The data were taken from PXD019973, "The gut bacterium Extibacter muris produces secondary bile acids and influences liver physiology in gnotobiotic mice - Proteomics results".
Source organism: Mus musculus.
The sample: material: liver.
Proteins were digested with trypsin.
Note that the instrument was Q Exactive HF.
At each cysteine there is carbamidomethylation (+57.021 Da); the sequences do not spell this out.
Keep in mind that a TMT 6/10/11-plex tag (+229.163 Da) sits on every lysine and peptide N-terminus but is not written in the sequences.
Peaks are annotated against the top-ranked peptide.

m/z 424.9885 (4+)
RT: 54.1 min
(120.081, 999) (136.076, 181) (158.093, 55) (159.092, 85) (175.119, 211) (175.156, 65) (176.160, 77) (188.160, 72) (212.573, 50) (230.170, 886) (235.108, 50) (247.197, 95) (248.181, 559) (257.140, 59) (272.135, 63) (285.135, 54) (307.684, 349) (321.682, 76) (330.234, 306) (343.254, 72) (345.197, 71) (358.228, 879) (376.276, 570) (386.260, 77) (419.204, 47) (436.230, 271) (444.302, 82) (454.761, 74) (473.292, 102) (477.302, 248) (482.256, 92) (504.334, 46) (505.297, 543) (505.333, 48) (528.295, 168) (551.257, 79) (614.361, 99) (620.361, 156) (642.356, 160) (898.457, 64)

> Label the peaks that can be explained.
m/z 175.12: y1 +R
m/z 436.23: y3 +FN
m/z 551.26: y4 +D
m/z 454.76: y5(2+) +K
m/z 528.30: y6(2+) +F
m/z 358.23: b1 +Q
m/z 505.30: b2 +F
m/z 642.36: b3 +H
m/z 321.68: b3(2+)
m/z 158.09: y1-NH3
m/z 272.14: y2-NH3
m/z 419.20: y3-NH3
m/z 330.23: a1
m/z 477.30: a2
m/z 614.36: a3
m/z 257.14: int. FH-CO
m/z 285.14: int. FH
m/z 473.29: int. KD
m/z 505.33: int. FK
m/z 620.36: int. FKD
m/z 120.08: imm. F
m/z 230.17: intact tag

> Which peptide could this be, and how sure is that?
1. QFHFKDFNR [99%]

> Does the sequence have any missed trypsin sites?
The enzyme failed to cut after K5, giving a count of 1.